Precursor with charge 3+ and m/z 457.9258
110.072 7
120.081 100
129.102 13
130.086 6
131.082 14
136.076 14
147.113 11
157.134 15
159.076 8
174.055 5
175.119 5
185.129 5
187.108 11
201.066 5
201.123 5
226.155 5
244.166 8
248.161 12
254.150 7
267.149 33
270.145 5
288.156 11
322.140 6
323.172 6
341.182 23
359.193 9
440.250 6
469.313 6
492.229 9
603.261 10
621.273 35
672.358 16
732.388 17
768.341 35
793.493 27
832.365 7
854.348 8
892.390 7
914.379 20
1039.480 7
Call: SASAYVPQVPKPK
Match confidence: 90%
Elemental formula: C63H102N16O18 | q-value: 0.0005 | Protein match: Protein translocase subunit SecY (secY, A0A060HJD1) | Protein positions: 17-29 | Taxon: Nitrososphaera viennensis | Neutral mass: 1370.756 Da | Residues the ladder does not order: S1-A2, S3-V6, P7-V9, P10-K11
Labelled peaks: {"y1-H2O": 129.102, "y1-NH3": 130.086, "a2": 131.082, "imm(Y)": 136.076, "y1": 147.113, "b2": 159.076, "y2-H2O": 226.155, "y2": 244.166, "y4": 469.313, "y7": 793.493}

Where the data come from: Material from Nitrososphaera viennensis EN76 was analysed. Proteolysis was carried out with trypsin. The mass spectrometer used for acquisition was Q Exactive HF. Note that fragments of known charge are reported as if singly charged.